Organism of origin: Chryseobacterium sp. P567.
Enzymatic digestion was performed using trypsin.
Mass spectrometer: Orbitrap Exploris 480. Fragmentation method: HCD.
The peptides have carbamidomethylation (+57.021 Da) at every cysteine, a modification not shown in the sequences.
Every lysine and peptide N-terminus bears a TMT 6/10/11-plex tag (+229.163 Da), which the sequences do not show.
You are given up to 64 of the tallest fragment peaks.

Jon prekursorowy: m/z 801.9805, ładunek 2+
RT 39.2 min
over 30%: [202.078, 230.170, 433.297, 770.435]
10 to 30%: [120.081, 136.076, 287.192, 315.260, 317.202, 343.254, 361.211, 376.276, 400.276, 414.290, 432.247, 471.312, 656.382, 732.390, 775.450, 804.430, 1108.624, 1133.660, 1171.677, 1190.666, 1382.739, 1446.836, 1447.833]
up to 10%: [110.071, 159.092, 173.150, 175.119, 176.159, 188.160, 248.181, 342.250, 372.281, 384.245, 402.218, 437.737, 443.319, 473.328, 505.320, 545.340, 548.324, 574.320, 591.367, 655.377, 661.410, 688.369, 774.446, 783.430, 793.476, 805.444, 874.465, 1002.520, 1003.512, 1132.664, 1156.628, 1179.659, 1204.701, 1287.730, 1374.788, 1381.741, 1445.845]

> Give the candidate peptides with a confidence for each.
  GIAPNFLIDGK | 99%

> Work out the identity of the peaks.
immonium F (120.081); tag ion (230.170); b1 (287.192); a2 (372.281); y1 (376.276); b2 (400.276); y2 (433.297); a3 (443.319); b3 (471.312); y3 (548.324); y4 (661.410); parent-NH3++ (793.476); y8 (1132.664)

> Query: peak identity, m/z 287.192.
The identity of the m/z 287.192 peak is b1: the first residue (G), charge 1+.